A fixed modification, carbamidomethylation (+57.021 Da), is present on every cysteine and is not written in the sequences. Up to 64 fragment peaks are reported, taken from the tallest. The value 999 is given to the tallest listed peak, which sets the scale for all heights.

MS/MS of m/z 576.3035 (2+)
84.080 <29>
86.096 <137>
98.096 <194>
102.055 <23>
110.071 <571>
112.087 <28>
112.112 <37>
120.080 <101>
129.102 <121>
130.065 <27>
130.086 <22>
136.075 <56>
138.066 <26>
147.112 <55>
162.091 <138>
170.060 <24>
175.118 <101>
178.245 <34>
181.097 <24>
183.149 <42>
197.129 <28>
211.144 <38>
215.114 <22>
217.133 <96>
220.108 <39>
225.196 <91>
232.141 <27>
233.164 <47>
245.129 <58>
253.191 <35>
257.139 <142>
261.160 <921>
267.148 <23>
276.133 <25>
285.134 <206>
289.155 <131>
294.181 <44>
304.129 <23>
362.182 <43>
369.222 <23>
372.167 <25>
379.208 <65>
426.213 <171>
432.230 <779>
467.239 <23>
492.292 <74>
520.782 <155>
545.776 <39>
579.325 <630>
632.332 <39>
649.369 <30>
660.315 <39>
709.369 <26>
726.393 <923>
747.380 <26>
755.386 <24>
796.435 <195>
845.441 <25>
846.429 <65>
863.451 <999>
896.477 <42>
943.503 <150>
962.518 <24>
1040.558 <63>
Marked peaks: 175.12 y1+ +R, 232.14 y2+ +G, 379.21 y3+ +F, 492.29 y4+ +I, 579.33 y5+ +S, 726.39 y6+ +F, 863.45 y7+ +H, 432.23 y7++, 962.52 y8+ +V, 289.16 b2+ +[+26.0157]-YV, 426.21 b3+ +H, 660.32 b5+ +FS, 215.11 y2-NH3+, 362.18 y3-NH3+, 709.37 y6-NH3+, 845.44 y7-H2O+, 846.43 y7-NH3+, 755.39 b6-H2O+, 162.09 a1+, 261.16 a2+, 257.14 HF-CO internal, 285.13 HF internal, 372.17 HFS internal, 86.10 immonium L/I, 110.07 immonium H, 112.09 immonium R-NH3, 120.08 immonium F, 136.08 immonium Y
Candidates, best first:
* [+26.0157]-YVHFSIFGR (highly likely, 90%)
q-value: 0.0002
Residues whose order the peaks leave open: none

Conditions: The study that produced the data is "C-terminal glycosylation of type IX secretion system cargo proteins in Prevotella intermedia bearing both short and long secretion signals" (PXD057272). Source species: Prevotella intermedia ATCC 25611 = DSM 20706. Experimental condition: strain: ATCC 25611; medium: brain-heart infusion and tryptic soy broth with hemin, vitamin K and cysteine; time: 24 h growth. enzyme=trypsin. The instrument was Orbitrap Fusion Lumos.